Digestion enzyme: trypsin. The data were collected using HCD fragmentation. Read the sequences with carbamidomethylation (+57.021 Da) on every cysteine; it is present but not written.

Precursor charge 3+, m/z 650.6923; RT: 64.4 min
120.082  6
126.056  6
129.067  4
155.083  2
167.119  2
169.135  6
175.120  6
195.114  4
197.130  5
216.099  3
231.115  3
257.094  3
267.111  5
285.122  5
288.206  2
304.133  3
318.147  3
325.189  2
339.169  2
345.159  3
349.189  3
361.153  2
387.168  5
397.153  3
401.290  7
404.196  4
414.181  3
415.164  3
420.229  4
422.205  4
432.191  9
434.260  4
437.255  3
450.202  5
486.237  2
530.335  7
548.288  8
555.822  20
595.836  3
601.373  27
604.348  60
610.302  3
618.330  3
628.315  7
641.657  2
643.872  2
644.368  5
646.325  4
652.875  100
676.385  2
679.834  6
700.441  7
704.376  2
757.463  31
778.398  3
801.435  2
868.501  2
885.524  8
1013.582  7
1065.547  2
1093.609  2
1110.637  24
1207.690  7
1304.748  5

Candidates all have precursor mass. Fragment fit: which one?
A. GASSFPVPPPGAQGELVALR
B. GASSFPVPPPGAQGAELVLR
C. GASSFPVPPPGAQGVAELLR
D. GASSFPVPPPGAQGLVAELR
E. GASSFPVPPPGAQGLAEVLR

GASSFPVPPPGAQGVAELLR, labeled C.

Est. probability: 99%
Explained peaks:
  652.875 y13^2
  604.348 y12^2
  757.463 y7
  601.373 y5
  1110.637 y11
  555.822 y11^2
  432.191 b5-18
  885.524 y8
  548.288 internal-PPPGAQ
  700.441 y6
  1207.690 y12
  628.315 b7-18
  530.335 y4
  401.290 y3
  1013.582 y10
  120.082 imm(F)
  169.135 internal-PV-28
  175.120 y1
  285.122 b4-18
  1304.748 y13
  197.130 internal-PV
  450.202 b5
  644.368 y13-17^2
  195.114 internal-PP
  434.260 y8-18^2
  129.067 b2
  420.229 internal-PPPGA
  646.325 b7
  422.205 a5
  618.330 a7
  349.189 internal-PPPG
  216.099 b3
  595.836 y12-17^2
  167.119 internal-PP-28
  288.206 y2
  643.872 y13-18^2
  1065.547 b12
  868.501 y8-17
  1093.609 y11-17
  155.083 internal-PG